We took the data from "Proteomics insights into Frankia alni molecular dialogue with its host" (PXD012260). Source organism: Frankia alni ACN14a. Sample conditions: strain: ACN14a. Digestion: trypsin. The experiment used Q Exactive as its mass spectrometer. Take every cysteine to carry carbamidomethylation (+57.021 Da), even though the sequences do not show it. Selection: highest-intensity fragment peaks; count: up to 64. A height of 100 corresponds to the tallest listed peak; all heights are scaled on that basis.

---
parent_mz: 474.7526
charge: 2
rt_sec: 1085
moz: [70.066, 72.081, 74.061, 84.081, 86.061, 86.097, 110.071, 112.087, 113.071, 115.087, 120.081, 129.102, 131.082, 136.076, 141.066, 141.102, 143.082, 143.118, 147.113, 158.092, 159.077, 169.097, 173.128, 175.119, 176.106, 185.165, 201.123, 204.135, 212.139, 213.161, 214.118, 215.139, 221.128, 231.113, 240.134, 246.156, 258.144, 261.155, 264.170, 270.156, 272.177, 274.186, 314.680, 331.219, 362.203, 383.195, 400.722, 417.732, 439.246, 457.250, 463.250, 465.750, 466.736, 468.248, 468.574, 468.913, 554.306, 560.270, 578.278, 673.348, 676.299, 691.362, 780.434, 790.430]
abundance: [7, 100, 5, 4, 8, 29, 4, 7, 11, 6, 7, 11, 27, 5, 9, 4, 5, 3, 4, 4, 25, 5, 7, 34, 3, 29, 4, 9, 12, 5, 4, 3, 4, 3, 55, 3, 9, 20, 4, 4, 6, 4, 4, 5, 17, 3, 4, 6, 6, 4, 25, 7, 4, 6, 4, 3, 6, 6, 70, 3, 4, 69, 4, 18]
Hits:
1) GTVIDTTGGK: 0.99
Molecular formula: C39H69N11O16
Precursor mass error: -1.8 ppm
Intensity explained: 73%
Cleavages seen: 8 of 9
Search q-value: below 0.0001
Source protein: Uridylate kinase (pyrH, Q0RBL9)
Position in protein: 233-242
Species: Frankia alni
Order not shown by the fragments: G1-T2
Peak annotations:
  147.113 y1
  204.135 y2
  261.155 y3
  362.203 y4
  463.250 y5
  578.278 y6
  691.362 y7
  790.430 y8
  159.077 b2
  258.144 b3
  129.102 y1-H2O
  560.270 y6-H2O
  673.348 y7-H2O
  141.066 b2-H2O
  240.134 b3-H2O
  468.248 b5-H2O
  131.082 a2
  465.750 precursor-H2O^2
  173.128 int(TV-CO)
  185.165 int(VI-CO)
  201.123 int(TV)
  213.161 int(VI)
  72.081 imm(V)
  74.061 imm(T)
  84.081 imm(K-NH3)
  86.097 imm(L/I)